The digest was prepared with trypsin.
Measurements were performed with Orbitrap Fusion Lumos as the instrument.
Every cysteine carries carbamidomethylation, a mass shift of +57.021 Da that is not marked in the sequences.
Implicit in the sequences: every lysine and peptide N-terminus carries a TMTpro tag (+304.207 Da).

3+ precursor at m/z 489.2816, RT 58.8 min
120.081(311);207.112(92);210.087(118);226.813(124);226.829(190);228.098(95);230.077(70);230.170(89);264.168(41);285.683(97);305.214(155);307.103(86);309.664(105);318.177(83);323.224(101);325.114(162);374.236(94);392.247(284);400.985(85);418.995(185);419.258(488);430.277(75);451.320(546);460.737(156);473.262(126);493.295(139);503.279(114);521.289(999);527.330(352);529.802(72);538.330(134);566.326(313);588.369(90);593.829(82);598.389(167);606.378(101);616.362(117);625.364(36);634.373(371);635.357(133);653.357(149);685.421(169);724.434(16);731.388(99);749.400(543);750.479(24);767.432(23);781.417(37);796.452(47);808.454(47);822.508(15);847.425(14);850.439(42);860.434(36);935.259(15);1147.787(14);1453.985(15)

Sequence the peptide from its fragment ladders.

Neutral mass 1464.823 Da (precursor m/z 489.2816, 3+).

Stepping through the y ions from the C-terminus, beginning from water plus a proton (19.018):
y1 451.320: +432.302 = K(+304.21)
y2 598.389: +147.069 = F
y3 685.421: +87.032 = S
What remains between the final y ion and the whole peptide (MH+)? 780.41 = a gap that this step does not resolve

For the b series, read from the N-terminus and start from a proton (1.007):
b1 419.258: +418.251 = N with the terminal +304.21
b2 566.326: +147.068 = F
b3 653.357: +87.031 = S
b4 781.417: +128.060 = Q
How far from the last b ion to MH+ minus water? 666.40 = a gap that this step does not resolve

Peptide matched to the spectrum: NFSQSFK, computed mass 1464.822 Da.

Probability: 99%
Assignments:
451.320 y(1)
598.389 y(2)
685.421 y(3)
419.258 b(1)
566.326 b(2)
653.357 b(3)
781.417 b(4)
796.452 y(4)-NH3
850.439 b(5)-H2O
538.330 a(2)
625.364 a(3)
120.081 Imm-F
305.214 tag ion